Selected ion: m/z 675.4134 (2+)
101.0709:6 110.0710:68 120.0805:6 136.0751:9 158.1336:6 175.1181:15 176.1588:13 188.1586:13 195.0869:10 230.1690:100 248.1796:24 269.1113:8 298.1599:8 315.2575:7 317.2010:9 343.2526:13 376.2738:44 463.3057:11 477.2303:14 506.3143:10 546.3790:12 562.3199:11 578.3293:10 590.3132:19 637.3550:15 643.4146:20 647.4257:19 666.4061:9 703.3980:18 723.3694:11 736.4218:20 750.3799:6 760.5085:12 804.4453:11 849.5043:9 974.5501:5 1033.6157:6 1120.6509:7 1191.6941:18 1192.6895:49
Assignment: (tmt)-SC(cam)IITGLK(tmt) - 99%
Modified residues: a TMT 6/10/11-plex tag on the N-terminus, carbamidomethylation on C2 and a TMT 6/10/11-plex tag on K8; Elemental formula: C54[13C]8H110N12[15N]2O16S; Calculated monoisotopic mass: 1348.8154 Da; Precursor mass error: -2.3 ppm; Share of listed intensity explained: 42%; Bond coverage: 6 of 7; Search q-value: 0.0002; Species: Nematostella vectensis; Neutral mass: 1348.812 Da
Peak assignments: [(230.17, "cleaved tag"), (376.27, "y1"), (647.43, "y4"), (590.31, "b3"), (703.40, "b4"), (477.23, "b2"), (546.38, "y3"), (760.51, "y5"), (804.45, "b5"), (562.32, "a3"), (317.20, "b1"), (666.41, "precursor-H2O(2+)"), (1033.62, "y7"), (974.55, "b7")]

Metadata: Origin (species): Nematostella vectensis. Sample details: material: decellularized mesoglea (extracellular matrix). Digestion was done with trypsin. Spectrometer: Q Exactive.